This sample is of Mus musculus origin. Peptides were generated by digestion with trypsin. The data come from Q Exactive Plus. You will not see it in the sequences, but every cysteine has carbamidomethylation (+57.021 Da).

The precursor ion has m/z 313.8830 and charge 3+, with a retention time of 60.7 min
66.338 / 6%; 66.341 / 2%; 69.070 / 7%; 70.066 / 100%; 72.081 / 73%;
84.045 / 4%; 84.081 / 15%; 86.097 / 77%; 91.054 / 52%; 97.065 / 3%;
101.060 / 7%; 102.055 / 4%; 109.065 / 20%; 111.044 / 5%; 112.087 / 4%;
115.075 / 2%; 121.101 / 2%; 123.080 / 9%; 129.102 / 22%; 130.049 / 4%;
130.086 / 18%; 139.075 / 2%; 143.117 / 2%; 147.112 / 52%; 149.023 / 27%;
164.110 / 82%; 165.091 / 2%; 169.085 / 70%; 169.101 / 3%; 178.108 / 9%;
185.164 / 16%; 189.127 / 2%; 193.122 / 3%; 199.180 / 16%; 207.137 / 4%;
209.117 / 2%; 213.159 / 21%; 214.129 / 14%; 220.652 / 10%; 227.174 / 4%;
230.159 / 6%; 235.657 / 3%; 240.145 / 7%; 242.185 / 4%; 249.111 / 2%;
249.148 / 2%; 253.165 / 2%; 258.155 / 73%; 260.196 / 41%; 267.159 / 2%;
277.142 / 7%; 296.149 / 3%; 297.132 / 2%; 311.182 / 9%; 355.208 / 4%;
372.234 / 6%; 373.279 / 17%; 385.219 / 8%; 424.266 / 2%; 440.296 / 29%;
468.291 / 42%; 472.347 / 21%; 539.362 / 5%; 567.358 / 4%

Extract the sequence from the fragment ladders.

Precursor m/z 313.8830, charge 3+, neutral mass 938.627 Da.

Reading the y ions from the C-terminus, with water plus a proton (19.018) as the start:
y1 147.112: +128.094 = K
y2 260.196: +113.084 = L/I
y3 373.279: +113.083 = L/I
y4 472.347: +99.068 = V
Between the last y ion and the whole peptide (MH+): 467.29 = a gap (residues unknown)

b ions: N-terminus first, starting mass one proton (1.007):
b2 258.155: +257.148 = possibly E + K, or R + T (order not shown)
b3 355.208: +97.053 = P
b4 468.291: +113.083 = L/I
b5 567.358: +99.067 = V
From the last b ion up to MH+ less water: 354.27 = a gap (residues unknown)

So far the sequence reads (257.148 Da)PLVLLK, with masses in place of the unread parts. Mass does not tell L from I, so L stands for either.

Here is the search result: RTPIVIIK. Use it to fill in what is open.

257.148 = RT (calculated 257.149)
Peptide mass: 938.628 Da (calculated).

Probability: 99%
Fragment matches: 147.112 -> y(1), 260.196 -> y(2), 373.279 -> y(3), 472.347 -> y(4), 258.155 -> b(2), 355.208 -> b(3), 178.108 -> b(3) 2+, 468.291 -> b(4), 567.358 -> b(5), 129.102 -> y(1)-H2O, 130.086 -> y(1)-NH3, 242.185 -> y(2)-H2O, 240.145 -> b(2)-H2O, 169.101 -> b(3)-H2O 2+, 230.159 -> a(2), 440.296 -> a(4), 539.362 -> a(5), 185.164 -> int. IV-CO, 199.180 -> int. II-CO, 213.159 -> int. IV, 227.174 -> int. II, 70.066 -> Imm-P, 72.081 -> Imm-V, 84.081 -> Imm-K-NH3, 86.097 -> Imm-L/I, 112.087 -> Imm-R-NH3